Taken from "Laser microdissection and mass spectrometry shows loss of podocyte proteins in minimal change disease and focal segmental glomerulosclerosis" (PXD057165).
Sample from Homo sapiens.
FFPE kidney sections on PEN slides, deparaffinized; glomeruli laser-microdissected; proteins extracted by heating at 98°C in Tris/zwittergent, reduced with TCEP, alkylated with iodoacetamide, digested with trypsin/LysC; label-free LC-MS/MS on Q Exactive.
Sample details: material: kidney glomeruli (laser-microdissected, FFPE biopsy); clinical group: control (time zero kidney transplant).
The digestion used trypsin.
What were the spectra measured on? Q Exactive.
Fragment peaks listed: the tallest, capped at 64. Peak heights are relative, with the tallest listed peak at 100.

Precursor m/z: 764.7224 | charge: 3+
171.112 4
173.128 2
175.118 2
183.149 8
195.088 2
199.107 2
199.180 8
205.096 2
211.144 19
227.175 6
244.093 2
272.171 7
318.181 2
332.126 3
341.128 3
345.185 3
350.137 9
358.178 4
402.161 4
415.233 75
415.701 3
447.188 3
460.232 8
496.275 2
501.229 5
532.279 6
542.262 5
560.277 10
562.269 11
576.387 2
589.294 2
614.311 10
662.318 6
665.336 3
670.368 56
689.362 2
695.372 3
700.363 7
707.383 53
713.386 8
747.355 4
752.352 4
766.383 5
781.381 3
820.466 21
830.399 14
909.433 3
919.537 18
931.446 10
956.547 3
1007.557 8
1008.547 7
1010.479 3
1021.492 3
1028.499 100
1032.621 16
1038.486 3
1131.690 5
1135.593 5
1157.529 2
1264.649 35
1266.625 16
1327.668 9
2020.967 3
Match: LLVLHSQTDQEPTC[+57.0215]PLGMPR
Est. probability: 99%
Close rivals: none found
Modified residues: carbamidomethylation on C14
Chemical formula: C98H162N28O31S2
Calculated monoisotopic mass: 2291.1402 Da
Error: +2.2 ppm
Bonds covered: 10 of 19
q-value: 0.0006
From protein: Collagen alpha-4(IV) chain (COL4A4, P53420)
Position in protein: 1467-1486
Termini: one end was not made by the enzyme
Order not fixed by the main ion series: V3-H5, S6-D9, Q10-E11, P15-L16, G17-M18
Assignments: 171.112 (internal LG); 175.118 (y_1+); 183.149 (internal PL-CO); 199.107 (internal PT); 199.180 (a_2+); 211.144 (internal PL); 227.175 (b_2+); 244.093 (internal DQ); 272.171 (y_2+); 415.701 (y_7++); 460.232 (y_4+); 576.387 (b_5+); 670.368 (y_6+); 830.399 (y_7+); 931.446 (y_8+); 1007.557 (b_9+); 1010.479 (y_9-H2O+); 1028.499 (y_9+); 1264.649 (b_11+); 2020.967 (b_18+)